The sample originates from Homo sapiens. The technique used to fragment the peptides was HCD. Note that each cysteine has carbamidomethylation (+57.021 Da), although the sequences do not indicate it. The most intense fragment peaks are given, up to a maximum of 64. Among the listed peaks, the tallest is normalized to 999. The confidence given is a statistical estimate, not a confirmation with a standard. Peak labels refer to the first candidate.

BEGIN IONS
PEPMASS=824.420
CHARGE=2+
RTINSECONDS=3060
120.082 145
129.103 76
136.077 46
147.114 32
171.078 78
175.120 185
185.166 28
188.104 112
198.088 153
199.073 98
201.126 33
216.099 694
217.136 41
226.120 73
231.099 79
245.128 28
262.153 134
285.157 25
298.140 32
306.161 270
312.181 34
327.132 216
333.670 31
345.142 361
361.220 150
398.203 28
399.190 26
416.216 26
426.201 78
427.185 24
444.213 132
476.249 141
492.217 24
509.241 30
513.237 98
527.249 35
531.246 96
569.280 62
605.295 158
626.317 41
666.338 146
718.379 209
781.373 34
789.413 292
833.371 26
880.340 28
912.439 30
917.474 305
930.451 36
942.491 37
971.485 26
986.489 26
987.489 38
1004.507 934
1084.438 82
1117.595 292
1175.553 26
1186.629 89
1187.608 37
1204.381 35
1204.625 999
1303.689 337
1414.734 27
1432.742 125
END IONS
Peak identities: {"175.120": "y1", "188.104": "a2", "198.088": "b2-H2O", "199.073": "b2-NH3", "201.126": "int(SL)", "216.099": "b2", "231.099": "int(TE)", "245.128": "y2-NH3", "262.153": "y2", "327.132": "b3-H2O", "345.142": "b3", "361.220": "y3", "416.216": "a4", "426.201": "b4-H2O", "427.185": "b4-NH3", "444.213": "b4", "476.249": "y4", "513.237": "b5-H2O", "531.246": "b5", "605.295": "y5", "626.317": "b6-H2O", "718.379": "y6", "789.413": "y7", "912.439": "b9-H2O", "917.474": "y8", "930.451": "b9", "986.489": "y9-H2O", "987.489": "y9-NH3", "1004.507": "y9", "1117.595": "y10", "1186.629": "y11-H2O", "1187.608": "y11-NH3", "1204.625": "y11", "1303.689": "y12", "1414.734": "y13-H2O", "1432.742": "y13"}
Candidates:
  NTEVSLSQALEDVSR, probability 99%
PTMs: none; Explained intensity: 81%; Bond coverage: 13 of 14; Protein: Nuclear receptor coactivator 5 (NCOA5, Q9HCD5); Protein positions: 233-247; Observed mass: 1646.825 Da; Order not fixed by the main ion series: N1-T2